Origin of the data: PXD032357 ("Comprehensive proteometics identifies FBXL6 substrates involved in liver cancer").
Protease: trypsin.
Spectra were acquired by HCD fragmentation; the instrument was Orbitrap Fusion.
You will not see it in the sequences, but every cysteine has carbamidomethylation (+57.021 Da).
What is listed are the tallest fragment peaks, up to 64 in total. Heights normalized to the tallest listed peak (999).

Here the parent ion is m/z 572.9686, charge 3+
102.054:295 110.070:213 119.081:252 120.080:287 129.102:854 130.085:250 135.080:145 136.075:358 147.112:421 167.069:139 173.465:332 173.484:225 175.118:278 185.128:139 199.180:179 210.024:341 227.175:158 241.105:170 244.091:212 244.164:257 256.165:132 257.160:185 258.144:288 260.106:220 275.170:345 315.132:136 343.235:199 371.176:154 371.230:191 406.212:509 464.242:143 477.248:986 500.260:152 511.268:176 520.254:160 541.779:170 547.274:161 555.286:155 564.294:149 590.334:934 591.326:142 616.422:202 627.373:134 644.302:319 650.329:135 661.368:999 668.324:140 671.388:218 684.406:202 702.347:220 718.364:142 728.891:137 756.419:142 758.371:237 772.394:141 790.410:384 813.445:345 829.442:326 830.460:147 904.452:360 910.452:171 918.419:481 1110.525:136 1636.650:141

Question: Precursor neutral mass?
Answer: With 1.00728 as the proton mass, (m/z − 1.00728) × 3 = 1715.884 Da.

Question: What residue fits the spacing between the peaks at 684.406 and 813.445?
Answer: A gap of 129.039 fits glutamate (E), residue mass 129.043.

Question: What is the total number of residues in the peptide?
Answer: Number of residues: 14.

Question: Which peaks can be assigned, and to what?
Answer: 147.112 [y1 +K]; 275.170 [y2 +Q]; 406.212 [y3 +M]; 477.248 [y4 +A]; 590.334 [y5 +L]; 661.368 [y6 +A]; 790.410 [y7 +E]; 904.452 [y8 +N]; 371.230 [b3 +KLE]; 684.406 [b5 +K[GG]A]; 813.445 [b6 +E]; 464.242 [b7 2+ +N]; 564.294 [b9 2+ +EA]; 129.102 [y1-H2O]; 130.085 [y1-NH3]; 257.160 [y2-H2O]; 258.144 [y2-NH3]; 772.394 [y7-H2O]; 910.452 [b7-NH3]; 520.254 [b8-NH3 2+]; 1110.525 [b9-NH3]; 555.286 [b9-H2O 2+]; 343.235 [a3]; 185.128 [int AL]; 244.091 [int EN]; 256.165 [int ALA]; 260.106 [int MQ]; 315.132 [int AEN]; 102.054 [immonium E]

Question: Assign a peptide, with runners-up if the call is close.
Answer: KLEK[GG]AENEALAMQK
Match probability: 85%
Alternative assignments: K[GG]LEKAENEALAMQK, probability 10%

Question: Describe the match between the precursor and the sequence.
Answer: The m/z should be 572.9698 in theory, so the error is -2.1 ppm.

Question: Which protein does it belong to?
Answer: B-cell receptor-associated protein 31 (Bcap31, Q61335), residues 200 to 213.

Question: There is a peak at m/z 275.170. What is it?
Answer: m/z: 275.170 | Ion: y2 | Description: the last 2 residues (QK), charge 1+